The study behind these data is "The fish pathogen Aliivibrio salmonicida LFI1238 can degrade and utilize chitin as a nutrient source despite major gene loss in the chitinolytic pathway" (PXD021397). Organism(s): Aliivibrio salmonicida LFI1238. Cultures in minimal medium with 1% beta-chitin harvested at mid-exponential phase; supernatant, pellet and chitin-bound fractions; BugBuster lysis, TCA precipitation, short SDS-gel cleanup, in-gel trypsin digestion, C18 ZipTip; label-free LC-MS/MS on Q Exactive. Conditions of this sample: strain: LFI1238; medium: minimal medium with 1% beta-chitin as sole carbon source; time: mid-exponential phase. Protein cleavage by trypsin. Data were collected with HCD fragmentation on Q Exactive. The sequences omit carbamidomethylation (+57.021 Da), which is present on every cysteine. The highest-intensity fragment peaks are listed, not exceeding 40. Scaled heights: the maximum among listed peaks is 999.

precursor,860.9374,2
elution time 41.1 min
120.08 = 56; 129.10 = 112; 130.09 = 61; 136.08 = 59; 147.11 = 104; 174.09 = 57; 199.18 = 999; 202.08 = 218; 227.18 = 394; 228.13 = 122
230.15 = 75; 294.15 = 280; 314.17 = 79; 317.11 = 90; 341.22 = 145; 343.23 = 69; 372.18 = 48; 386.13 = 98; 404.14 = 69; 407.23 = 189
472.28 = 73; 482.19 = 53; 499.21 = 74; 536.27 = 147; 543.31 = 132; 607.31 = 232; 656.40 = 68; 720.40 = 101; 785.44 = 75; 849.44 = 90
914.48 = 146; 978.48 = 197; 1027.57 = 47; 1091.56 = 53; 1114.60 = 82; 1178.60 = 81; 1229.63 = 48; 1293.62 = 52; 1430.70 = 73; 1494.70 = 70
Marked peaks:
- a2, 199.18
- b2, 227.18
- y2, 294.15
- y5, 607.31
- int(NS), 202.08
- y8, 978.48
- y3, 407.23
- y4, 536.27
- y8-CH4SO, 914.48
- b3, 341.22
- y5-CH4SO, 543.31
- int(IN), 228.13
- y1-H2O, 129.10
- y1, 147.11
- y6, 720.40
- int(NSD), 317.11
- y7, 849.44
- y10-CH4SO, 1114.60
- y10, 1178.60
- int(EIA), 314.17
- y7-CH4SO, 785.44
- y2-CH4SO, 230.15
- y13-CH4SO, 1430.70
- y4-CH4SO, 472.28
- y13, 1494.70
- y3-CH4SO, 343.23
- int(NSDS), 404.14
- y6-CH4SO, 656.40
- y1-NH3, 130.09
- int(NS-CO), 174.09
- y9, 1091.56
- y11, 1293.62
- y11-CH4SO, 1229.63
- int(IEE), 372.18
- y9-CH4SO, 1027.57
Suggested sequence: IINSDSIEEIAEIM(ox)K, high, 99%
PTMs: oxidation on M14 | Theoretical neutral mass: 1719.8601 Da | Intensity explained: 93% | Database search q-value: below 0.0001 | Protein: Phosphotransferase enzyme II, A component (VSAL_II0825, B6ES93) | Position in protein: 133-147 | Observed mass: 1719.860 Da